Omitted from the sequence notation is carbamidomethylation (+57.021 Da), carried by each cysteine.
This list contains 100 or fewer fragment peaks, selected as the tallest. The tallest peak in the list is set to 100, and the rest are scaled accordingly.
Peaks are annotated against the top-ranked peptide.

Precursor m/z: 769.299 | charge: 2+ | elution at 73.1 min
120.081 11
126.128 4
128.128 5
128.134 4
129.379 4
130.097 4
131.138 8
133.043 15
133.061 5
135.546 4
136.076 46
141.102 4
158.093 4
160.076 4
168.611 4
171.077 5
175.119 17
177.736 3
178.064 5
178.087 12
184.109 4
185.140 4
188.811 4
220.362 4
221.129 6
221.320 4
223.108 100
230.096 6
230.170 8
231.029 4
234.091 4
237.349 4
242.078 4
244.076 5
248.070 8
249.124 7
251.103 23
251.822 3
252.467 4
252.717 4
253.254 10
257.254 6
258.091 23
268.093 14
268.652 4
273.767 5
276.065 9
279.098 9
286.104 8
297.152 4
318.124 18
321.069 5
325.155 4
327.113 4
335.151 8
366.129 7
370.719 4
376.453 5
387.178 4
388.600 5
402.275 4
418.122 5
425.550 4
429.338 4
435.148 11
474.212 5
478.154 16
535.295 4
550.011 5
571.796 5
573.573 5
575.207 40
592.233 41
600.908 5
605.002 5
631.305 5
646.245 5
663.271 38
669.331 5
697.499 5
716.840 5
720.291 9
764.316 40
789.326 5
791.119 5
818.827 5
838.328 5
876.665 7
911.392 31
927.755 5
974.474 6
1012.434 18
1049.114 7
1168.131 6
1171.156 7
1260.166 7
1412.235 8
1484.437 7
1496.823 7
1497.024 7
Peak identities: 120.081 imm. F, 133.043 imm. C(cam), 136.076 imm. Y, 158.093 y1-NH3, 175.119 y1, 221.129 int(TF-CO), 223.108 a2, 230.096 int(PC-CO), 248.070 int(DC-CO), 249.124 int(TF), 251.103 b2, 258.091 int(PC), 276.065 int(DC), 279.098 int(YD), 318.124 y2-NH3, 321.069 int(CC), 335.151 y2, 366.129 b3, 418.122 int(PCC), 478.154 y3-NH3, 575.207 y4-NH3, 592.233 y4, 646.245 y5-NH3, 663.271 y5, 764.316 y6, 911.392 y7, 1012.434 y8
Likeliest peptide: SYDCTFTAPCCR (confidence 99%)
Mods: only the fixed ones
Formula: C62H92N18O22S3
Explained intensity: 59%
Protein's organism: Mytilus galloprovincialis
Stretches of unproven order: S1-Y2, P9-C10

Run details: Sample species: Mytilus galloprovincialis. Mediterranean mussels were challenged with waterborne Vibrio splendidus for 24 hours and hemolymph proteomes were compared with unchallenged controls. Hemocytes and serum were analysed separately, each as a TMT 10-plex of 5 control and 5 infected pools, fractionated into 8 high-pH fractions. Recorded for this sample: run type: fraction series; material: hemocytes; tmt mix: 5 control and 5 Vibrio splendidus infected pools; fraction: high pH fraction 2. Digested with trypsin. Instrument of acquisition: LTQ Orbitrap Elite.